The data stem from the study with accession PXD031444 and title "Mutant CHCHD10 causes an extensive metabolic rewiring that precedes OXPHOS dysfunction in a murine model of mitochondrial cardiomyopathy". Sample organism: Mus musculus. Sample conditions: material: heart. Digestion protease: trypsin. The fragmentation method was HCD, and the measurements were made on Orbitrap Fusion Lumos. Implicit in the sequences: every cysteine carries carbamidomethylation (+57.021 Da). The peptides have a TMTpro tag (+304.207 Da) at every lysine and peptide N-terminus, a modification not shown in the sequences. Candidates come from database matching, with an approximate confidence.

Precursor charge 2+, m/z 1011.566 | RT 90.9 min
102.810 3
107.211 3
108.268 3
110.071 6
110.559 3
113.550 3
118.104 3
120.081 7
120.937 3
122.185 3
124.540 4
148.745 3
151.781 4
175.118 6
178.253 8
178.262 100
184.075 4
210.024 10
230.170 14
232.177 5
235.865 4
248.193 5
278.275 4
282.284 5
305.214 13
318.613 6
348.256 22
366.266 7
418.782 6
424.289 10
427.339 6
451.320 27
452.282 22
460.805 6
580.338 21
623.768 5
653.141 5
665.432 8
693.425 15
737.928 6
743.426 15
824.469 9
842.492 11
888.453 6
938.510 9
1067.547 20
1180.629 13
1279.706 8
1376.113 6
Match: FQIMNEIVYEK (0.99)
Monoisotopic mass: 2021.1153 Da; Backbone bonds with an ion: 9 of 10; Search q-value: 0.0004; Measured neutral mass: 2021.117 Da; Order taken from the database: Y9-E10
Matched peaks:
120.081  imm. F
305.214  tag ion
424.289  a1
451.320  y1
452.282  b1
580.338  b2
665.432  a3
693.425  b3
743.426  y3
824.469  b4
842.492  y4
938.510  b5
1067.547  b6
1180.629  b7
1279.706  b8